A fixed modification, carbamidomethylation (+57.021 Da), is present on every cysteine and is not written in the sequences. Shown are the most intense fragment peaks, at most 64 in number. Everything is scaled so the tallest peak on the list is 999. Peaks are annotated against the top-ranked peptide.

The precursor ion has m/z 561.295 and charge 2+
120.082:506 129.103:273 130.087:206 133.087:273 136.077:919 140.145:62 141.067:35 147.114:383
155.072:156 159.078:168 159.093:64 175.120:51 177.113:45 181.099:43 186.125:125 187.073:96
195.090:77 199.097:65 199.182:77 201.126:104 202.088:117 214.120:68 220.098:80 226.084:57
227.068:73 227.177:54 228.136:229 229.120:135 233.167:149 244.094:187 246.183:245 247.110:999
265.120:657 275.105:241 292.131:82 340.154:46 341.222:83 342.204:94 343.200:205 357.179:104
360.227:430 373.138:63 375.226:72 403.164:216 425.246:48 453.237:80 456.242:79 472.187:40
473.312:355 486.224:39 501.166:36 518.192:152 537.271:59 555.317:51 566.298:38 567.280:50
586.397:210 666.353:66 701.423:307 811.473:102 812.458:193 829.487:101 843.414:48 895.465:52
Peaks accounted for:
- 147.114: y1 +K
- 246.183: y2 +V
- 360.227: y3 +N
- 473.312: y4 +L
- 586.397: y5 +L
- 701.423: y6 +D
- 829.487: y7 +Q
- 129.103: y1-H2O
- 130.087: y1-NH3
- 343.200: y3-NH3
- 811.473: y7-H2O
- 812.458: y7-NH3
- 275.105: b2-H2O
- 403.164: b3-H2O
- 518.192: b4-H2O
- 265.120: a2
- 186.125: internal NV-CO
- 199.182: internal LL-CO
- 201.126: internal DL-CO
- 214.120: internal NV
- 227.177: internal LL
- 228.136: internal LN
- 229.120: internal DL
- 244.094: internal QD
- 292.131: internal YQ
- 341.222: internal LLN
- 342.204: internal DLL
- 357.179: internal QDL
- 136.077: Imm-Y
Sequence: EYQDLLNVK, 0.99
PTMs: none | Bonds covered: 7 of 8 | Residues whose order the peaks leave open: E1-Y2

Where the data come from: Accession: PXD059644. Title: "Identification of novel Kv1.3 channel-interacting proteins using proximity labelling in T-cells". Sample: Homo sapiens. Sample details: strain: Jurkat clone E6-1; material: cells; medium: RPMI-1640 with 10% FBS. Digestion: trypsin. Measurements were performed with Q Exactive as the instrument. These are deconvoluted peaks, so an ion of higher charge, the precursor included, can appear at its 1+ m/z.